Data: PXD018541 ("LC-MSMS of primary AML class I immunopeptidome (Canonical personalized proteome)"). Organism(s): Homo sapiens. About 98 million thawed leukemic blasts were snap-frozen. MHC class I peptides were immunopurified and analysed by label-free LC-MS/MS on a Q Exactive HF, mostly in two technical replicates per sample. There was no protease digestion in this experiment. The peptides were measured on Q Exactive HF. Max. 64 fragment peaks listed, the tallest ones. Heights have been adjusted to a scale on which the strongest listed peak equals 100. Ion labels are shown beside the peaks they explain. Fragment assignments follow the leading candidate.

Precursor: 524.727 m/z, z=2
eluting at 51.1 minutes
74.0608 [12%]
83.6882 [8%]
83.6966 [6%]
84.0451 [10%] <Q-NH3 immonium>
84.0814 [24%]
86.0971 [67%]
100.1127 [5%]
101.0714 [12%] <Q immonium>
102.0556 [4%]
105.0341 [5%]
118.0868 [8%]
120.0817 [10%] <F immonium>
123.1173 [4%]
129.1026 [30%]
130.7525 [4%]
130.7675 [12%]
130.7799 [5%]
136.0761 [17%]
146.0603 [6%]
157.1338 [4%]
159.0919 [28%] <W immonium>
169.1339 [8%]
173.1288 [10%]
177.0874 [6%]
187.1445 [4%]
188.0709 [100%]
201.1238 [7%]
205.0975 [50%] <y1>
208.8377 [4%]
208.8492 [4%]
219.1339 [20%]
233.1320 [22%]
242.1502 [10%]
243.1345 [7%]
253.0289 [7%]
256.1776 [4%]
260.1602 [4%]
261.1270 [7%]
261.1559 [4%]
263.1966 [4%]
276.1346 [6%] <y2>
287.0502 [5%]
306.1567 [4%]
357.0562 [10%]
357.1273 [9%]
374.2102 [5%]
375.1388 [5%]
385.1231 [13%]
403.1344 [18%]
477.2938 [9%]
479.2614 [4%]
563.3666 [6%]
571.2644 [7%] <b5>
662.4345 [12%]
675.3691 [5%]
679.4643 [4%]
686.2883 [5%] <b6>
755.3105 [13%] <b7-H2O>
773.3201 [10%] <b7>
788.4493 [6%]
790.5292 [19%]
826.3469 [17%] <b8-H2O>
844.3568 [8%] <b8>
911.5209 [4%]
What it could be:
1) ASFHQDSAW - confident, 99%
PTMs: none
Chemical formula: C47H61N13O15
Monoisotopic mass: 1047.4410 Da
Intensity explained: 23%
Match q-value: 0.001
Protein: Basic immunoglobulin-like variable motif-containing protein (BIVM, Q86UB2)
Protein positions: 471-479
Precursor neutral mass: 1047.439 Da